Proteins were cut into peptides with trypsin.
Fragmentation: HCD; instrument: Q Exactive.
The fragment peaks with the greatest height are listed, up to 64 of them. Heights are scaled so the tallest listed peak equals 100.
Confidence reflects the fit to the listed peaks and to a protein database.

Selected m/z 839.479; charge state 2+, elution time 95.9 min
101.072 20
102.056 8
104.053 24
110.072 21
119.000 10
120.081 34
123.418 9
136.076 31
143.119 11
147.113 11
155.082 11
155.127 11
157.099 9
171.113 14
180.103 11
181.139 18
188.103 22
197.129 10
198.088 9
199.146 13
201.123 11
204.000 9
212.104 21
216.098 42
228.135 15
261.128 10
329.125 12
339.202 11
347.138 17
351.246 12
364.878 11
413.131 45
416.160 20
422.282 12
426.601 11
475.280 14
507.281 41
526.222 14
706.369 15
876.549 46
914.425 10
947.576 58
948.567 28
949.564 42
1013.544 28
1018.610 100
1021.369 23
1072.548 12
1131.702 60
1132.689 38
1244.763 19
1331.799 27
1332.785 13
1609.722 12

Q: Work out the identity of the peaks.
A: 181.139 is y1 +R(+6) | 351.246 is y3 +GL | 422.282 is y4 +A | 876.549 is y8 | 947.576 is y9 +A | 1018.610 is y10 +A | 1131.702 is y11 +L | 1244.763 is y12 +L | 1331.799 is y13 +S | 216.098 is b2 +NT | 347.138 is b3 +M | 198.088 is b2-H2O | 329.125 is b3-H2O | 416.160 is b4-H2O | 188.103 is a2 | 143.119 is internal GL-CO | 171.113 is internal GL | 201.123 is internal SL | 228.135 is internal NL | 104.053 is imm. M

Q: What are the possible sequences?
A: NTMSLLAANNLLAGLR(+6) - confident, 99%

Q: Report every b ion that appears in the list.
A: b2 and b3.

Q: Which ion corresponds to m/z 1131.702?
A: You are looking at y11 at m/z 1131.702, which corresponds to the last 11 residues (LAANNLLAGLR), charge 1+.